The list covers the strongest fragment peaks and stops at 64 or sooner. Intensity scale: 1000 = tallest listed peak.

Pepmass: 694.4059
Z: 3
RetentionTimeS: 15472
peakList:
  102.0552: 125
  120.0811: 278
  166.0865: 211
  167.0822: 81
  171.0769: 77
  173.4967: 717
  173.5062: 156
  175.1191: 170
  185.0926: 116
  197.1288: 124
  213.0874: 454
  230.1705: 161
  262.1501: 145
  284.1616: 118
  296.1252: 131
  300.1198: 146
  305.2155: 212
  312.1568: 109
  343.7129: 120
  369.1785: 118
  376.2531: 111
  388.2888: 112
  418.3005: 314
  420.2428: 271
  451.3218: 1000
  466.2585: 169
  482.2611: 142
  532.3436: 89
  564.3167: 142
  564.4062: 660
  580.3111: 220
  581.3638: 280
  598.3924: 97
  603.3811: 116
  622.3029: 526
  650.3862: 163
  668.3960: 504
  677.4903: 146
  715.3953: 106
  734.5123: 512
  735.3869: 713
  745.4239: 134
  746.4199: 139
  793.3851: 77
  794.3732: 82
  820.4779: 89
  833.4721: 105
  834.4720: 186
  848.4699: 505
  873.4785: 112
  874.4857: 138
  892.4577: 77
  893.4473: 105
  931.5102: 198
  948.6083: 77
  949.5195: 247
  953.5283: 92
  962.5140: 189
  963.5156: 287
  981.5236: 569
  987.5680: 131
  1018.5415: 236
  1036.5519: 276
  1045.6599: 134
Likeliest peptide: [+304.2071]-N[+0.9840]SDLLTSPDVGLLK[+304.2071]
Estimated confidence: secure, 99%
Chemical formula: C80[13C]14H159N17[15N]4O30
Monoisotopic mass: 2080.1913 Da
Precursor mass error: +2.2 ppm
Cleavages seen: 11 of 13
Species: Mus musculus
Order not shown by the fragments: S2-D3, D9-V10
Fragment annotation: y1 (451.3218); y2 (564.4062); y3 (677.4903); y4 (734.5123); y6 (948.6083); y7 (1045.6599); b1 (420.2428); b3 (622.3029); b4 (735.3869); b5 (848.4699); b6 (949.5195); b7 (1036.5519); b6-H2O (931.5102); b7-H2O (1018.5415); a5 (820.4779); internal-SPD (300.1198); internal-PDV (312.1568); internal-PDVG (369.1785); internal-PDVGL (482.2611); cleaved tag (305.2155)

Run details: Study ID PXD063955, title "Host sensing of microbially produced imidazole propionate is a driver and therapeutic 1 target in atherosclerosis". The origin of the sample is Mus musculus. Proteolysis was carried out with trypsin. For these measurements the instrument was Orbitrap Fusion and fragmentation was done by HCD.